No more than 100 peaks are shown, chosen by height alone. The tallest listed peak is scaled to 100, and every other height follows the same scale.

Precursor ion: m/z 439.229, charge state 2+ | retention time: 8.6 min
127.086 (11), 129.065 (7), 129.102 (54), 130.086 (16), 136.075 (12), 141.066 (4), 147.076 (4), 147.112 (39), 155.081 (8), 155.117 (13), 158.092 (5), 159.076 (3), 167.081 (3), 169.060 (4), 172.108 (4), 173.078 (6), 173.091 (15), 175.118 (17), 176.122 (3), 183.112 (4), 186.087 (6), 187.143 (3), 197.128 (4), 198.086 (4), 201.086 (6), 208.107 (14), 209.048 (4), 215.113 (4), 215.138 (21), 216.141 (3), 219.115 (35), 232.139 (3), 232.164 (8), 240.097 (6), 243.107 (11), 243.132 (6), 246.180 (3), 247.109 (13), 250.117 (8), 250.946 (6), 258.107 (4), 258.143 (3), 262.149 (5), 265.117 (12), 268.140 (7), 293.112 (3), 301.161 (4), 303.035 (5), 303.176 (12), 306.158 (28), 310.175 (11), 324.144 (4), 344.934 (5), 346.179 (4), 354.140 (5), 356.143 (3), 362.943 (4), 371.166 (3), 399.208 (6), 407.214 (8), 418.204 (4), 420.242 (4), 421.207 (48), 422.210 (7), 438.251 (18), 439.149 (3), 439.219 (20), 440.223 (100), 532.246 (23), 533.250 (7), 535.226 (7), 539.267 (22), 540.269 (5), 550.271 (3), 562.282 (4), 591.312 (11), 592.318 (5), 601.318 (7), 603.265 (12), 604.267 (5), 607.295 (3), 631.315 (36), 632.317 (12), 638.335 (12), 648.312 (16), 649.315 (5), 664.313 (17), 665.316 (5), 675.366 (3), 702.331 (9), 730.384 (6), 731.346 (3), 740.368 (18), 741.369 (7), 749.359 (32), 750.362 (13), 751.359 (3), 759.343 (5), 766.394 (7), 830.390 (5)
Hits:
  KTLNDMR - 0.85
Formula: C35H64N12O12S
Cleavages seen: 5 of 6
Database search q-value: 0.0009
Protein: Keratin, type I cytoskeletal 9 (KRT9, P35527)
Residues: 321-327
Species: Homo sapiens
Precursor neutral mass: 876.443 Da
Peptide ends: one end was not made by the enzyme
Order not shown by the fragments: N4-D5
Ions assigned:
y1-NH3	158.092
y1	175.118
y1+i	176.122
y2	306.158
y4	535.226
y5	648.312
y5+i	649.315
y6-H2O	731.346
y6	749.359
y6+i	750.362
y6+2i	751.359

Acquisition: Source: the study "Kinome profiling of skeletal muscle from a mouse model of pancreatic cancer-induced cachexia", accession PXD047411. Sample organism: Mus musculus. Experimental condition: strain: C57BL/6J; material: quadriceps muscle; extract: multiplexed kinase inhibitor bead enrichment. The digesting enzyme was trypsin. Run on Q Exactive HF, fragmented with HCD.